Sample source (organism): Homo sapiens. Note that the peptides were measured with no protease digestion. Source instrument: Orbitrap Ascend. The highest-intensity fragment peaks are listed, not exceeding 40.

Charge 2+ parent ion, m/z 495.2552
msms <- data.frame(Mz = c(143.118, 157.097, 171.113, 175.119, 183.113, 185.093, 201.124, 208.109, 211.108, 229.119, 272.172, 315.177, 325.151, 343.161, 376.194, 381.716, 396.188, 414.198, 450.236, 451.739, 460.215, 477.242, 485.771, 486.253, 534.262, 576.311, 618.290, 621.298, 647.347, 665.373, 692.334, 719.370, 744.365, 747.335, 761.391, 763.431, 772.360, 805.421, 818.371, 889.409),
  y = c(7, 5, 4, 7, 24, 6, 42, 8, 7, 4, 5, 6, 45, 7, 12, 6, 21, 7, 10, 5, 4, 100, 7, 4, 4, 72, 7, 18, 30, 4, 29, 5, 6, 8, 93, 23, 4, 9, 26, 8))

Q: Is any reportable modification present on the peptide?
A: No, nothing to report.

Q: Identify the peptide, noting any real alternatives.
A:
1. EVNAVTSNR, probability 99%

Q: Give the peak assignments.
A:
int(AV-CO): 143.12
int(AV): 171.11
y1: 175.12
a2: 201.12
b2-H2O: 211.11
b2: 229.12
b3-H2O: 325.15
b3: 343.16
y3: 376.19
b4-H2O: 396.19
b4: 414.20
y4-NH3: 460.22
y4: 477.24
prec-H2O++: 486.25
y5: 576.31
y6: 647.35
y7-NH3: 744.37
y7: 761.39

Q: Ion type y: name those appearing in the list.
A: y1, y3, y4, y5, y6 and y7.

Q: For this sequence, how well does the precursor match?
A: The deviation from the calculated m/z of 495.2542 is +2.1 ppm.

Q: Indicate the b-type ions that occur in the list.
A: b2, b3 and b4.

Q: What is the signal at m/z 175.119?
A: The ion y1 accounts for m/z 175.119: the last residue (R), charge 1+.